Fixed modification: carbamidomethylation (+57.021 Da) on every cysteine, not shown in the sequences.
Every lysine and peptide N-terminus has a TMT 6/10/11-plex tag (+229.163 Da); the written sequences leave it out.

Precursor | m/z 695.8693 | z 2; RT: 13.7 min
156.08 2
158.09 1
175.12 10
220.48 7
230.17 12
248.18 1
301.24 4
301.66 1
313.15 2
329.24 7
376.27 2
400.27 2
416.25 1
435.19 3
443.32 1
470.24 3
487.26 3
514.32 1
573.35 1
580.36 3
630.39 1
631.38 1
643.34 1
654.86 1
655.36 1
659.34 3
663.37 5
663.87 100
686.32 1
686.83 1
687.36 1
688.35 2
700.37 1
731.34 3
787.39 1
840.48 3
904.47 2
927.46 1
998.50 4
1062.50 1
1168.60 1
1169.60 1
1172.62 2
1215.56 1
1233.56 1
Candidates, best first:
1. VANSM[Oxidation]GVPGGTR - very strong
Monoisotopic mass: 1389.7237 Da | Mass error: +0.2 ppm | Backbone bonds with an ion: 6 of 11 | Protein: Divergent polysaccharide deacetylase family protein (E8L03_06140, A0ABX6NED5) | Position in protein: 372-383 | Order not shown by the fragments: S4-M5, G6-V7, P8-T11
Explained peaks:
* 158.09 = y1-NH3
* 175.12 = y1
* 230.17 = cleaved tag
* 301.24 = a1
* 329.24 = b1
* 400.27 = b2
* 470.24 = y5-NH3
* 487.26 = y5
* 514.32 = b3
* 643.34 = y7
* 663.87 = precursor-CH4SO^2
* 687.36 = precursor-NH3^2
* 787.39 = b6-H2O
* 840.48 = b7-CH4SO
* 904.47 = b7
* 927.46 = y10-CH4SO
* 998.50 = y11-CH4SO
* 1062.50 = y11

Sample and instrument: The sample under study is from Oceanidesulfovibrio marinus. Sample conditions: run type: fraction series; strain: CS1; material: cells. The protease here was trypsin. Which instrument and fragmentation? Q Exactive Plus and HCD.